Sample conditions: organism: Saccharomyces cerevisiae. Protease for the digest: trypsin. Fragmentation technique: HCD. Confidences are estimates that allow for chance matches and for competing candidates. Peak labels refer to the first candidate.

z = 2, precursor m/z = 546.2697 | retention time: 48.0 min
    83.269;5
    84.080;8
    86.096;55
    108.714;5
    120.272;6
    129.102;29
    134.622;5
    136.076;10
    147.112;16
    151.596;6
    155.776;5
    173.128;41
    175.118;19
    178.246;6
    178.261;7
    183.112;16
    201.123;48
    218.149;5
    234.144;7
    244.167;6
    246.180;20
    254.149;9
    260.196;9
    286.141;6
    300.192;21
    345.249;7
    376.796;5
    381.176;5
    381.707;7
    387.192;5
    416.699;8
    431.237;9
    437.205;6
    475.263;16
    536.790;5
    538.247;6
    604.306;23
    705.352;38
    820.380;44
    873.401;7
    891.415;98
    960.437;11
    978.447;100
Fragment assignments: 175.118 (y1), 475.263 (y4), 604.306 (y5), 705.352 (y6), 820.380 (y7), 891.415 (y8), 978.447 (y9), 201.123 (b2), 387.192 (b4), 873.401 (y8-H2O), 437.205 (y8-H2O++), 960.437 (y9-H2O), 183.112 (b2-H2O), 254.149 (b3-H2O), 173.128 (a2), 244.167 (a3), 86.096 (immonium L/I)
Suggested sequence: ISADTENSVR
Reliability: firm
Alternatives: -
Calculated mass: 1090.5255 Da
Precursor mass error: -0.6 ppm
Cleavages seen: 7 of 9
Order not shown by the fragments: N7-V9